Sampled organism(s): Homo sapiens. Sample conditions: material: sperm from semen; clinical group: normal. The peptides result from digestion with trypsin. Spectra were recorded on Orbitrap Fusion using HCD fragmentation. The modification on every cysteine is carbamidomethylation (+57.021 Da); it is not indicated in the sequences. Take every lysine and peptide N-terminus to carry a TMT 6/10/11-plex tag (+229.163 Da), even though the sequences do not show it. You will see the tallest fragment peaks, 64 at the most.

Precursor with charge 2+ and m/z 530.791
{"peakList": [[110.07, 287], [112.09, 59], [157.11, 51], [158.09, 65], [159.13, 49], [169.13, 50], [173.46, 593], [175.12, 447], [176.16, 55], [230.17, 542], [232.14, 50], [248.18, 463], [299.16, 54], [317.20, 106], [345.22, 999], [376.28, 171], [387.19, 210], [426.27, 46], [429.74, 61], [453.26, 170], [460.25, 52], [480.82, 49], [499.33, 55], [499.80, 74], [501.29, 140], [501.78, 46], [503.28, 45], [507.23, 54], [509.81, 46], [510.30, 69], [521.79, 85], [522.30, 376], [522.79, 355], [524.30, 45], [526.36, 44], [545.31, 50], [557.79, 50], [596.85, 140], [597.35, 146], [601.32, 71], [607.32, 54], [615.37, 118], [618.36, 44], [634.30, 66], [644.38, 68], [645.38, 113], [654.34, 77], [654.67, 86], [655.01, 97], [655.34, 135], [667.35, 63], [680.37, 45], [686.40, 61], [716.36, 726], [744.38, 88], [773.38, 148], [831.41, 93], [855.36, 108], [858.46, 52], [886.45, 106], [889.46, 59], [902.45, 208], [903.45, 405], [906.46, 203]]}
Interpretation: SHFDGIR - 0.99
Modifications: only the fixed ones
Molecular formula: C44[13C]4H74N13[15N]O13
Monoisotopic mass: 1059.5664 Da
Explained intensity: 41%
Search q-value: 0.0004
From protein: Striatin (STRN, O43815)
Position in protein: 461-467
Species: Homo sapiens
Measured neutral mass: 1059.567 Da
Peak labels:
* 175.12 = y1
* 345.22 = y3
* 460.25 = y4
* 607.32 = y5
* 744.38 = y6
* 317.20 = b1
* 716.36 = b4
* 773.38 = b5
* 387.19 = b5^2
* 157.11 = y1-H2O
* 158.09 = y1-NH3
* 426.27 = a2
* 521.79 = prec-H2O^2
* 110.07 = Imm-H
* 112.09 = Imm-R-NH3
* 230.17 = cleaved tag